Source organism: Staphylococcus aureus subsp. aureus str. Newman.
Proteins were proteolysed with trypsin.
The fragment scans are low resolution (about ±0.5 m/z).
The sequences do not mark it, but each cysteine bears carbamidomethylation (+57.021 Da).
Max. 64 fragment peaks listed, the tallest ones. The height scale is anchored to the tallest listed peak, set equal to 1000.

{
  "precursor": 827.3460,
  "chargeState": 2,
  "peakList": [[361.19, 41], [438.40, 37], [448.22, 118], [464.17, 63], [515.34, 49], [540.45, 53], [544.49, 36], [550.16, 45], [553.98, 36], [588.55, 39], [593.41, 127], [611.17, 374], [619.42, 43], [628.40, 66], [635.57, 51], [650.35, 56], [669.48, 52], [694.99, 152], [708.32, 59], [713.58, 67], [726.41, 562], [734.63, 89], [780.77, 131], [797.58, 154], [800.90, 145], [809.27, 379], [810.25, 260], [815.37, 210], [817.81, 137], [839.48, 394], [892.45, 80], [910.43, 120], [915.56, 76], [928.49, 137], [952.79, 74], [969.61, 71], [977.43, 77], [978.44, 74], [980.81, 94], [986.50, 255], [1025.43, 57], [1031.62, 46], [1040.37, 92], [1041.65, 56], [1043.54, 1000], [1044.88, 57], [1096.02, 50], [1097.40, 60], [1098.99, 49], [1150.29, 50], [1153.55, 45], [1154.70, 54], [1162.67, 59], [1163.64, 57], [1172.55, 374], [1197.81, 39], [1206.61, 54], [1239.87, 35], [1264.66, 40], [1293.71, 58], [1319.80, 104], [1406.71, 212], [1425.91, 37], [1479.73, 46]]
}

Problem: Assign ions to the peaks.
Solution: y9+ (1043.54); y6+ (726.41); y7+ (839.48); b5+ or y5+ (611.17); y10+ (1172.55); y8+ (986.50); y12+ (1406.71); b7+ (815.37); y12-H2O++ (694.99); b8+ (928.49); y5-H2O+ or b5-H2O+ (593.41); b8-H2O+ (910.43); y4+ (448.22); y11+ (1319.80); b4-H2O+ (464.17); y6-H2O+ (708.32); b11+ (1293.71); b6-H2O+ (650.35); y10-H2O+ (1154.70); b10+ (1206.61); b13+ (1479.73); y3+ (361.19)

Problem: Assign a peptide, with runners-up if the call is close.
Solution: SCSFEGFIDYSGER
Confidence: 99%

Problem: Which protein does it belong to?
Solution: Rhamnogalacturonase A/B/Epimerase-like pectate lyase domain-containing protein (NWMN_1855, A0A0H3KHK9), residues 149 to 162.